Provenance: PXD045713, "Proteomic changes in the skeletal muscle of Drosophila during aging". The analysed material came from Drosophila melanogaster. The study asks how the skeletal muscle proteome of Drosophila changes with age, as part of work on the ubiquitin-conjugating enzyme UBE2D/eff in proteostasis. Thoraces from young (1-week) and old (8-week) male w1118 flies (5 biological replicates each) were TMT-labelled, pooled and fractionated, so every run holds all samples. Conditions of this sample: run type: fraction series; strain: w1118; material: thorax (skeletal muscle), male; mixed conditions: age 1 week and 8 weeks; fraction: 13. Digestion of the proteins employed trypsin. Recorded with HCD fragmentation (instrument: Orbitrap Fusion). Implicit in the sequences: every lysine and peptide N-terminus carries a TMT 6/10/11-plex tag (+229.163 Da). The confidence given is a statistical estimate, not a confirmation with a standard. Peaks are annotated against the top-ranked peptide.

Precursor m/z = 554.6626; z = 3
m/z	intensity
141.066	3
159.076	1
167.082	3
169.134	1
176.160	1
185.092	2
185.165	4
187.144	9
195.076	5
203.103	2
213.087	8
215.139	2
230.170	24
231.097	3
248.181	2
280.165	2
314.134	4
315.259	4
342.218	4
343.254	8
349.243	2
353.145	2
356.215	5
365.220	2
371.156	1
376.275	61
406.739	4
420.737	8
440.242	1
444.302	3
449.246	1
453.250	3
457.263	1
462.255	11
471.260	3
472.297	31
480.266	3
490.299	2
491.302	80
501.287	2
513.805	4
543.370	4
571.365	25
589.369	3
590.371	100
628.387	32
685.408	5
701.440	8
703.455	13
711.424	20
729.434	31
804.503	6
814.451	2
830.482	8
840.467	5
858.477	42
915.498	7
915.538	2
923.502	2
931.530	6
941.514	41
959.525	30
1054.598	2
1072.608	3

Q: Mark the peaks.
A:
- y1+ +K, 376.275
- y2+ +D, 491.302
- y3+ +V, 590.371
- y4+ +I, 703.455
- y5+ +T, 804.503
- b1+ +L, 343.254
- b2+ +E, 472.297
- b3+ +V, 571.365
- b4+ +G, 628.387
- b5+ +T, 729.434
- b6+ +E, 858.477
- b7+ +T, 959.525
- b8+ +I, 1072.608
- y6-H2O+, 915.538
- b5-H2O+, 711.424
- b6-H2O+, 840.467
- b7-H2O+, 941.514
- b8-H2O+, 1054.598
- a1+, 315.259
- a2+, 444.302
- a3+, 543.370
- a5+, 701.440
- a6+, 830.482
- a7+, 931.530
- internal GT-H2O, 141.066
- internal GT, 159.076
- internal TI-CO, 187.144
- internal TE-CO, 203.103
- internal TE-H2O, 213.087
- internal TI, 215.139
- internal TE, 231.097
- intact tag, 230.170

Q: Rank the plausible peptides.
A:
#1 LEVGTETIVDK	near certain, 99%

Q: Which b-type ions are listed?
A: b1, b2, b3, b4, b5, b6, b7 and b8.

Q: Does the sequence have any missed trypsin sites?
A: Count: 0.

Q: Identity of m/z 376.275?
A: The signal at m/z 376.275 is annotated y1+: the last residue (K), charge 1+.